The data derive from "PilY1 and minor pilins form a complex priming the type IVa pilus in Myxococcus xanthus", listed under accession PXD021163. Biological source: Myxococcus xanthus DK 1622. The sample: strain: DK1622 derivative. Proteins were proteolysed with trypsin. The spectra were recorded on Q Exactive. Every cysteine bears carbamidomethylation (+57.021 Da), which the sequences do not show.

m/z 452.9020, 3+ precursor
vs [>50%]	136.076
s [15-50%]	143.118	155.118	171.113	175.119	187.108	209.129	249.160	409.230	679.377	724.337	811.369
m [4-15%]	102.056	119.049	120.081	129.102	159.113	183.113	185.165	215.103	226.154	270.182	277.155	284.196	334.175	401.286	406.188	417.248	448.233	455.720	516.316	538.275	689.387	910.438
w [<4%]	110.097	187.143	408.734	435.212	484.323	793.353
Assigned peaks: y1+ 175.12, y3+ 409.23, y4+ 538.28, y6+ 724.34, y7+ 811.37, y7++ 406.19, y8+ 910.44, y8++ 455.72, b2+ 277.16, b3+ 334.18, y7-H2O+ 793.35, a2+ 249.16, internal-LG-CO 143.12, internal-VS-CO 159.11, internal-LG 171.11, internal-VS 187.11, internal-GLV 270.18, internal-LGL 284.20, E immonium 102.06, Y immonium 136.08
Sequence: YLGLVSGEEPHR
Est. probability: 99%
Modified residues: none
Chemical formula: C60H93N17O19
Calculated mass: 1355.6834 Da
Mass error: +0.6 ppm
Cleavages seen: 8 of 11
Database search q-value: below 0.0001
Source protein: Cytochrome c-type biogenesis protein CcmF (ccmF, Q1D7C1)
Location: 543-554
Taxon: Myxococcus xanthus